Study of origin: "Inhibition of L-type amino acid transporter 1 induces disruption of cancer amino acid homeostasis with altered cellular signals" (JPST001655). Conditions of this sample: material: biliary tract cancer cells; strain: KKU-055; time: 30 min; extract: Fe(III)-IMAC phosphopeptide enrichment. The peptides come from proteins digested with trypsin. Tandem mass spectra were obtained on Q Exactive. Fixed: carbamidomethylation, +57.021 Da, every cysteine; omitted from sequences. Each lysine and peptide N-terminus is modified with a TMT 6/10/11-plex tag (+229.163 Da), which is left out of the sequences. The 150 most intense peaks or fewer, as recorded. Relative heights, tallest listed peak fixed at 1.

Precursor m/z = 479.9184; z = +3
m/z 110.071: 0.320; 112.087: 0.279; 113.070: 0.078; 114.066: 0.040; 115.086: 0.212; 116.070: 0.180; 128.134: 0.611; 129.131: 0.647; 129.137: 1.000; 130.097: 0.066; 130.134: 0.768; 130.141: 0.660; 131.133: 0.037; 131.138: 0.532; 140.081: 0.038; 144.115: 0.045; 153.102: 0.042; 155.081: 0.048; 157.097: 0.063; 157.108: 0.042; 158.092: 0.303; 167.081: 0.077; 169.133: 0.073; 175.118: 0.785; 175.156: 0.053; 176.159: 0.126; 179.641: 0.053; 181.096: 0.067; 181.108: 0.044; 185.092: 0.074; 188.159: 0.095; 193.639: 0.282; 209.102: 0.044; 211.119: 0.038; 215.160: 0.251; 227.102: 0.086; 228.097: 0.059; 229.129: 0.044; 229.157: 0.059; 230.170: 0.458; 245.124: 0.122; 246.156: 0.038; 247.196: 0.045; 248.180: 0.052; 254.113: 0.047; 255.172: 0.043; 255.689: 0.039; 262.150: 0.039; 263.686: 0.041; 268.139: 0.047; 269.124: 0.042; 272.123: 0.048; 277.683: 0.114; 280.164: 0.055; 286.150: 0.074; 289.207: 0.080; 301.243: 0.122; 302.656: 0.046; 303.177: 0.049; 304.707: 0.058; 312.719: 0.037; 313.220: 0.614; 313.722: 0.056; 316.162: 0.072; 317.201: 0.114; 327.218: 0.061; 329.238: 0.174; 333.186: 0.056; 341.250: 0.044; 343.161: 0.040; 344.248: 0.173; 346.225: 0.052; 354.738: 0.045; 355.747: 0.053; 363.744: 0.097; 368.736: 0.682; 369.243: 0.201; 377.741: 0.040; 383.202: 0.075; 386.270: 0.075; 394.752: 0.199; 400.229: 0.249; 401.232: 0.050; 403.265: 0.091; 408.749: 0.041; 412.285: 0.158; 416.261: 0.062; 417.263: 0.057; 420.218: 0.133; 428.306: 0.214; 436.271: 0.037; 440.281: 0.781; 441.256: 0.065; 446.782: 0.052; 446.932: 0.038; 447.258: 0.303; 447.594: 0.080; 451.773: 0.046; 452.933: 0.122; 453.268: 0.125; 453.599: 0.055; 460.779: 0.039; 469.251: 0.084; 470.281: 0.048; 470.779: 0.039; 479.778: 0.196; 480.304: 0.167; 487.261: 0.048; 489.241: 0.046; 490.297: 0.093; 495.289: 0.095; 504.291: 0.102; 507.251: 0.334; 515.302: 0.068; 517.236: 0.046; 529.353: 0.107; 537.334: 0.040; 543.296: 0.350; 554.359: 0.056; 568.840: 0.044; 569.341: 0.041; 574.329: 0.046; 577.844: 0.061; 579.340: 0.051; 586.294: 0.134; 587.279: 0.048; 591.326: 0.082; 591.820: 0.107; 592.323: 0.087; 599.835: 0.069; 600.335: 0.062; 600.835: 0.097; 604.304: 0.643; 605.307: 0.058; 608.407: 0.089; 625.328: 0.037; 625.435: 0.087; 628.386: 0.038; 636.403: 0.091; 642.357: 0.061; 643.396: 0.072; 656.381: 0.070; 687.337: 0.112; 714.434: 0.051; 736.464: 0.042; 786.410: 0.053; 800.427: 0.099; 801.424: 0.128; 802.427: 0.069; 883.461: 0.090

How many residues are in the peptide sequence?
It contains 11 residues.

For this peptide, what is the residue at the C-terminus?
Arginine, symbol R.

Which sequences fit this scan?
RAPVT[Phospho]PSSASR
Probability correct: 0.99

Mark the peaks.
112.09 is imm. R-NH3, 128.13 is reporter ion, 129.13 is reporter ion, 129.14 is reporter ion, 130.13 is reporter ion, 130.14 is reporter ion, 131.13 is reporter ion, 131.14 is reporter ion, 157.10 is internal-PS-CO, 157.11 is y1-H2O, 158.09 is y1-NH3, 167.08 is internal-PS-H2O, 175.12 is y1, 185.09 is internal-PS, 193.64 is b1++, 229.16 is b2++, 230.17 is whole tag, 245.12 is y2-NH3, 254.11 is internal-PSS-H2O, 262.15 is y2, 272.12 is internal-PSS, 277.68 is b3++, 302.66 is y6++, 316.16 is y3-NH3, 327.22 is b4++, 333.19 is y3, 343.16 is internal-PSSA, 368.74 is b5-H3PO4++, 386.27 is b1, 420.22 is y4, 440.28 is b2-NH3, 447.26 is p-H3PO4+++, 447.59 is p-H3PO4+++ iso1, 460.78 is b7-H3PO4++, 489.24 is y5-H2O, 504.29 is b8-H3PO4++, 507.25 is y5, 537.33 is b3-NH3, 554.36 is b3, 586.29 is y6-H2O, 587.28 is y6-NH3, 604.30 is y6, 605.31 is y6 iso1, 636.40 is b4-NH3, 687.34 is y7-H3PO4, 736.46 is b5-H3PO4, 786.41 is y8-H3PO4, 883.46 is y9-H3PO4

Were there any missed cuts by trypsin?
1 left uncut: after R1.

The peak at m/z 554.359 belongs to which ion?
The annotation at m/z 554.359 is b3, which stands for the first 3 residues (RAP), charge 1+.

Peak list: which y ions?
y1, y2, y3, y4, y5 and y6.

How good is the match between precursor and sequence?
The expected m/z is 479.9186, making the error -0.4 ppm.